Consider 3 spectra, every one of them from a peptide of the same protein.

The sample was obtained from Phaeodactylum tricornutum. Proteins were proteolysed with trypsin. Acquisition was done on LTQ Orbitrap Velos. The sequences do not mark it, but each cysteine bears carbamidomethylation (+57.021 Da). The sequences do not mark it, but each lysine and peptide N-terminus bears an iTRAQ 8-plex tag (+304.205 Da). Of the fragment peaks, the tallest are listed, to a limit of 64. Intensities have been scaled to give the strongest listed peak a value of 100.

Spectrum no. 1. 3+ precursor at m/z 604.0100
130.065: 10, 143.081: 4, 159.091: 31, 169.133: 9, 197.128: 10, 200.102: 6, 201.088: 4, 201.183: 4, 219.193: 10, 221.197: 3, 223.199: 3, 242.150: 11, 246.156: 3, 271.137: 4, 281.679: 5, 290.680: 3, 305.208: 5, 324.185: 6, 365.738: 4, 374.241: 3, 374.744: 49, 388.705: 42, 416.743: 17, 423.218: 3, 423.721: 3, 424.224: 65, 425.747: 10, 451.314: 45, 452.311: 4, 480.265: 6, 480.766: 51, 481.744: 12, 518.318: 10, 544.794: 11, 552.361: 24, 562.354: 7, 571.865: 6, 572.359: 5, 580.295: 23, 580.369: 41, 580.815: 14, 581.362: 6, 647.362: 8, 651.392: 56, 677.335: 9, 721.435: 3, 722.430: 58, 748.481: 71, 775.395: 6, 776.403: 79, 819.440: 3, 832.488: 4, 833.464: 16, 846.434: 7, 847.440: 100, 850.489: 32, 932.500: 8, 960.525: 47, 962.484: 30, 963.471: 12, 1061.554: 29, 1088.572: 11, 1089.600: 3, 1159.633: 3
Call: NVEEAIQAAEK
Probability correct: 0.99
Alternatives: none in contention
Marked peaks:
- b(5), 847.440
- b(4), 776.403
- y(4), 722.430
- y(3), 651.392
- b(6), 960.525
- y(1), 451.314
- y(5), 850.489
- y(5)-H2O++, 416.743
- y(5)-NH3, 833.464
- IQ internal, 242.150
- b(7), 1088.572
- y(5)++, 425.747
- b(2), 518.318
- b(3), 647.362
- QA internal, 200.102
- intact tag, 305.208
- y(2)-H2O++, 281.679
- QAA internal, 271.137
- AA internal, 143.081
- a(5), 819.440
- y(2)++, 290.680

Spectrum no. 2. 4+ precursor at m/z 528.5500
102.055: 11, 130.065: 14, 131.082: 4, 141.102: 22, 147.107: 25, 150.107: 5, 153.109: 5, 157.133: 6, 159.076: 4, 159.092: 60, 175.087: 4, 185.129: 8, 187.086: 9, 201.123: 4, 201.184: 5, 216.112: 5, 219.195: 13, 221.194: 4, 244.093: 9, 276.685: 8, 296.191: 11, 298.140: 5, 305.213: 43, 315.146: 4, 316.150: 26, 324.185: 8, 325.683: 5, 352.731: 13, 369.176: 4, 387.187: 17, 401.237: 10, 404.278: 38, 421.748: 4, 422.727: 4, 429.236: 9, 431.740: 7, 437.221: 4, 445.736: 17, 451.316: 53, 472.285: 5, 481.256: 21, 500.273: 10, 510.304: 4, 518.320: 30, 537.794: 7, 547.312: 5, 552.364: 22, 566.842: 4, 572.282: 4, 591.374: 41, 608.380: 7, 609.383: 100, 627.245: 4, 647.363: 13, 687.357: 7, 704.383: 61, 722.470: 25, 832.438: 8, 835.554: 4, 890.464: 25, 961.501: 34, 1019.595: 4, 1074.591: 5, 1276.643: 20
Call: VNEGWALSDIIGTK
Probability correct: 0.99
Alternatives: none in contention
Marked peaks:
- y(3), 609.383
- b(4), 704.383
- imm. W, 159.092
- y(1), 451.316
- intact tag, 305.213
- y(3)-H2O, 591.374
- b(1), 404.278
- b(6), 961.501
- b(2), 518.320
- LSD internal, 316.150
- b(5), 890.464
- y(4), 722.470
- y(2), 552.364
- b(9), 1276.643
- ALSD internal, 387.187
- y(4)-H2O++, 352.731
- b(3), 647.363
- imm. E, 102.055
- y(3)-H2O++, 296.191
- LSDI internal, 429.236
- NE internal, 244.093
- y(2)++, 276.685
- AL internal, 185.129
- b(4)-NH3, 687.357
- AL-CO internal, 157.133
- LSD-H2O internal, 298.140
- b(7), 1074.591
- GWA internal, 315.146
- y(8)-H2O++, 566.842
- y(7)-H2O++, 510.304
- y(7)-H2O, 1019.595
- LS internal, 201.123
- GT-CO internal, 131.082
- y(5), 835.554
- GT internal, 159.076

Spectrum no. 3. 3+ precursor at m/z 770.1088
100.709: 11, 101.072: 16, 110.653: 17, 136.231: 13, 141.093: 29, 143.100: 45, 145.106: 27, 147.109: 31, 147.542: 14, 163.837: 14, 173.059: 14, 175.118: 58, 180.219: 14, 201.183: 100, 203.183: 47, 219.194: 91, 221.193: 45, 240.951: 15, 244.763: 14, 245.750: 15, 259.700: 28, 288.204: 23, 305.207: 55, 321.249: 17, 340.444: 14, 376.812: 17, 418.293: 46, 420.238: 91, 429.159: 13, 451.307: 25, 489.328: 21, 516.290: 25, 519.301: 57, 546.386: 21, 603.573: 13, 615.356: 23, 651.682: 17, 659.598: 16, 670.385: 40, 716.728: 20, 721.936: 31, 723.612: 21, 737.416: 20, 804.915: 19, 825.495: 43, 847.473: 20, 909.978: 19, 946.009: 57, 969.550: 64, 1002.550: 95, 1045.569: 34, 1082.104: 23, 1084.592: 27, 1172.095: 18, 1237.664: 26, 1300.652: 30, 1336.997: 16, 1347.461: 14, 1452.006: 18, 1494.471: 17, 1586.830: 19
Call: IASKSEDGSPIVQNVR
Probability correct: 0.99
Alternatives: none in contention
Marked peaks:
- y(9), 969.550
- y(1), 175.118
- y(15)++, 946.009
- b(1), 418.293
- y(7), 825.495
- b(7)++, 670.385
- y(12), 1300.652
- y(10), 1084.592
- y(4), 516.290
- y(5), 615.356
- b(2), 489.328
- b(11)++, 847.473
- imm. Q, 101.072

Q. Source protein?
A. Acetyl-coa carboxylase (ACC1, B7G7S4).